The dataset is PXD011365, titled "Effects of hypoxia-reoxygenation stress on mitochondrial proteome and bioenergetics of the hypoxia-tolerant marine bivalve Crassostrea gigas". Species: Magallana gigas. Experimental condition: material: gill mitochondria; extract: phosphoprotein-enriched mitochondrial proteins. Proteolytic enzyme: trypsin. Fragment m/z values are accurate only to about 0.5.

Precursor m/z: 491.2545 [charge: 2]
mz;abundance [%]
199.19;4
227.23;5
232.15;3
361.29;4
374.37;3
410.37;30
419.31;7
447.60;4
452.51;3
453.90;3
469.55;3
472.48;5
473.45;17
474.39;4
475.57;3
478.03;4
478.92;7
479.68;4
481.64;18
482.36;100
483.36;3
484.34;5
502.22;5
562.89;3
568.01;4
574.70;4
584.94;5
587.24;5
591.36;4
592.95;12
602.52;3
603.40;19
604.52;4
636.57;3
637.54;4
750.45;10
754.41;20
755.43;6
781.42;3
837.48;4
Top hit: SGSFTQNIK (0.99)
Modifications: none
Precursor mass error: +1.8 ppm
Share of listed intensity explained: 53%
Precursor neutral mass: 980.494 Da
Order not fixed by the main ion series: S1-G2, N7-K9
What each peak is: precursor-H2O++ = 482.36, y7-H2O++ = 410.37, y5 = 603.40, y6 = 750.45, y4 = 502.22, y5 isotope = 604.52, b4-H2O = 361.29, y7 = 837.48, b6-NH3 = 591.36, b3 = 232.15, y3 = 374.37